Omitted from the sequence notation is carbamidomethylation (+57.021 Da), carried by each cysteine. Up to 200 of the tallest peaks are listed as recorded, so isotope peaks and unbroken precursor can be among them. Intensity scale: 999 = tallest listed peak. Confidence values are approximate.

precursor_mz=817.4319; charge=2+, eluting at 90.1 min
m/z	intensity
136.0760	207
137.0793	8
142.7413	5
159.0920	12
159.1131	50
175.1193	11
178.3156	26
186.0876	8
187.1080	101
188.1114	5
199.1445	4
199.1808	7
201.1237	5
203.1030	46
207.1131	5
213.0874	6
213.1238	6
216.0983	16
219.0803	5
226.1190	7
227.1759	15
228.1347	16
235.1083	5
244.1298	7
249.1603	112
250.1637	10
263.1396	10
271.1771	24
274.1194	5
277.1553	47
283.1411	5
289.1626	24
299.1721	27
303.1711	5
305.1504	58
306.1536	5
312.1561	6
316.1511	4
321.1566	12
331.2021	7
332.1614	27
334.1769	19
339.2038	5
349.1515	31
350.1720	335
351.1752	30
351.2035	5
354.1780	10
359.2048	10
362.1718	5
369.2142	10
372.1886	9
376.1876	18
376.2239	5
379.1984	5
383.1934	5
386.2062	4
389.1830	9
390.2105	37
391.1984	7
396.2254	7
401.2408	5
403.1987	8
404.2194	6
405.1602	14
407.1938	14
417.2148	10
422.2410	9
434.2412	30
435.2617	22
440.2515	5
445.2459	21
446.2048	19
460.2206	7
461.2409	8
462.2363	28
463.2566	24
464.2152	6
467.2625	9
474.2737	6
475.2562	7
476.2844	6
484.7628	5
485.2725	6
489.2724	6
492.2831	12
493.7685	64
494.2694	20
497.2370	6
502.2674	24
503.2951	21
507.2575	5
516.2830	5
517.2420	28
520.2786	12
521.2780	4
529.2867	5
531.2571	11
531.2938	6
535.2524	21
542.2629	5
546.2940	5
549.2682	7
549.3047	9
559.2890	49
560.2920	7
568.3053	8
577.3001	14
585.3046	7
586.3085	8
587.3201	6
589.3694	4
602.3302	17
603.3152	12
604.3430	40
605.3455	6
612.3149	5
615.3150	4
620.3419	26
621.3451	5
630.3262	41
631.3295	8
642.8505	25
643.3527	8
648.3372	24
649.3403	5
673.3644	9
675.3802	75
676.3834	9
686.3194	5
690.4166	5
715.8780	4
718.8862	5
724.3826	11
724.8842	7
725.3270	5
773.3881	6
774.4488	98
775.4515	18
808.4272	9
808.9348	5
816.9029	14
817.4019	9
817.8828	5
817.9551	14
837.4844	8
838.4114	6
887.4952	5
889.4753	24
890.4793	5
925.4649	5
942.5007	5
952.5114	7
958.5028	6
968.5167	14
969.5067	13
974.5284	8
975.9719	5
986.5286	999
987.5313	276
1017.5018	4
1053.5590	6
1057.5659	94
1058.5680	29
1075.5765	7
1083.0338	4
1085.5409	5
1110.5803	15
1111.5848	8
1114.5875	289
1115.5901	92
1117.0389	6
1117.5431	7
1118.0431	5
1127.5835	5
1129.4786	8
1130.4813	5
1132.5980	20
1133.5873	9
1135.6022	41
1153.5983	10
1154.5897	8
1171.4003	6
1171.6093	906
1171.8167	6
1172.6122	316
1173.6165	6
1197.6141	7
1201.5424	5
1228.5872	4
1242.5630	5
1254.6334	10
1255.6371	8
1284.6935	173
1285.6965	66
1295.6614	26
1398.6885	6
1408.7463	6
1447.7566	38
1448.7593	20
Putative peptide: SVYIGGAPDVATLTGGR
How sure: confident, 99%
PTMs: none | Formula: C71H116N20O24 | Calculated mass: 1632.8471 Da | Mass error: +1.3 ppm | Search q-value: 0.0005 | Protein's organism: Homo sapiens | Observed mass: 1632.849 Da | Order not shown by the fragments: S1-V2
Fragment assignments: [(175.1193, "y1"), (289.1626, "y3"), (390.2105, "y4"), (503.2951, "y5"), (604.3430, "y6"), (675.3802, "y7"), (774.4488, "y8"), (889.4753, "y9"), (445.2459, "y9 2+"), (986.5286, "y10"), (493.7685, "y10 2+"), (1057.5659, "y11"), (529.2867, "y11 2+"), (1114.5875, "y12"), (1171.6093, "y13"), (586.3085, "y13 2+"), (1284.6935, "y14"), (642.8505, "y14 2+"), (1447.7566, "y15"), (724.3826, "y15 2+"), (187.1080, "b2"), (350.1720, "b3"), (463.2566, "b4"), (520.2786, "b5"), (577.3001, "b6"), (648.3372, "b7"), (587.3201, "y6-NH3"), (968.5167, "y10-H2O"), (969.5067, "y10-NH3"), (484.7628, "y10-H2O 2+"), (1153.5983, "y13-H2O"), (332.1614, "b3-H2O"), (502.2674, "b5-H2O"), (559.2890, "b6-H2O"), (630.3262, "b7-H2O"), (159.1131, "a2"), (435.2617, "a4"), (492.2831, "a5"), (549.3047, "a6"), (620.3419, "a7"), (808.4272, "p-H2O 2+"), (186.0876, "GGA internal"), (213.0874, "PD internal"), (216.0983, "TGG internal"), (226.1190, "GAP internal"), (228.1347, "IGG internal"), (249.1603, "YI-CO internal"), (263.1396, "VY internal"), (277.1553, "YI internal"), (283.1411, "GGAP internal"), (299.1721, "IGGA internal"), (312.1561, "PDV internal"), (334.1769, "YIG internal"), (376.2239, "VYI internal"), (383.1934, "APDV internal"), (391.1984, "YIGG internal"), (136.0760, "imm. Y"), (137.0793, "imm. Y 13C"), (188.1114, "b2 13C"), (250.1637, "YI-CO internal 13C"), (351.1752, "b3 13C"), (494.2694, "y10 2+ 13C"), (521.2780, "b5 13C"), (560.2920, "b6-H2O 13C"), (605.3455, "y6 13C"), (621.3451, "a7 13C"), (631.3295, "b7-H2O 13C"), (643.3527, "y14 2+ 13C"), (649.3403, "b7 13C"), (676.3834, "y7 13C"), (724.8842, "y15 2+ 13C"), (775.4515, "y8 13C"), (808.9348, "p-H2O 2+ 13C"), (890.4793, "y9 13C"), (987.5313, "y10 13C"), (1058.5680, "y11 13C"), (1115.5901, "y12 13C"), (1172.6122, "y13 13C"), (1173.6165, "y13 13C2"), (1285.6965, "y14 13C"), (1448.7593, "y15 13C")]

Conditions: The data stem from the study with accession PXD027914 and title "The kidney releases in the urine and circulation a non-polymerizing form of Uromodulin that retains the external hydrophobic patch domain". The biological source of the sample is Homo sapiens. Recorded for this sample: method: Orbitrap Fusion Lumos, trypsin digest, EThcD. Digestion enzyme: trypsin. Fragmentation type: HCD.